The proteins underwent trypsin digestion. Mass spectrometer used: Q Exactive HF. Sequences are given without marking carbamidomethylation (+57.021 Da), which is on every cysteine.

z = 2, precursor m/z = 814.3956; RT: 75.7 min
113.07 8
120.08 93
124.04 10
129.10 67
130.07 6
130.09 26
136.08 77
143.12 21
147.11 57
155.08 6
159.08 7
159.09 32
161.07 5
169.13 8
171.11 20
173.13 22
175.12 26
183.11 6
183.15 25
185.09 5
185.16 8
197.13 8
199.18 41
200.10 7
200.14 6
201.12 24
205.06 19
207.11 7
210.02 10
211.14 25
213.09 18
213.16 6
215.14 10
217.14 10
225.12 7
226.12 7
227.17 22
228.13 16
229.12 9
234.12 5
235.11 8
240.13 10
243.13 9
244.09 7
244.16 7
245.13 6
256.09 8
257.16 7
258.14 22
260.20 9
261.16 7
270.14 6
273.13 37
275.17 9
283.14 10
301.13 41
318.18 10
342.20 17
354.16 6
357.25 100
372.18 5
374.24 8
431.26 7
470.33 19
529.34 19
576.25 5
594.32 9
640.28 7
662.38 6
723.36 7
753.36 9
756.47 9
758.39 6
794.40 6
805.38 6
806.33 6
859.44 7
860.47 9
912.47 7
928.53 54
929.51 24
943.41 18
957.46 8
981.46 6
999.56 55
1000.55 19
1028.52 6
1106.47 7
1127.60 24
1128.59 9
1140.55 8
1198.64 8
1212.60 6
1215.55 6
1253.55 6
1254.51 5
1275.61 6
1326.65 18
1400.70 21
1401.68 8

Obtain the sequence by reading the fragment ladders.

The neutral mass of the precursor (m/z 814.3956, 2+) is 1626.777 Da.

y ladder (C-terminus first), start = water + proton (19.018):
y1 147.11: +128.09 = K
y2 261.16: +114.05 = N
y3 318.18: +57.02 = G
y4 431.26: +113.08 = L/I
y5 594.32: +163.06 = Y
y6 723.36: +129.04 = E
y7 794.40: +71.04 = A
y8 957.46: +163.06 = Y
y10 1215.55: +258.09 = possibly E + E
Delta mass, final y ion to intact peptide (MH+): 412.23 = a stretch that the mass alone does not identify

Reading, N- to C-terminus: <gap 412.23><gap 258.09>YAEYLGNK (unresolved stretches are given as masses). Leu and Ile weigh the same, so both are written L.

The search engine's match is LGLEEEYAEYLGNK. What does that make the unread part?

The gap of 412.23 is LGLE, calculated 412.232.
The gap of 258.09 is EE, calculated 258.085.
Calculated mass 1626.778 Da; observed 1626.777 Da.

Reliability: 0.99
Marked peaks: 147.11 = y1, 261.16 = y2, 318.18 = y3, 431.26 = y4, 594.32 = y5, 723.36 = y6, 794.40 = y7, 957.46 = y8, 1215.55 = y10, 171.11 = b2, 129.10 = y1-H2O, 130.09 = y1-NH3, 143.12 = a2, 805.38 = parent-H2O(2+), 136.08 = immonium Y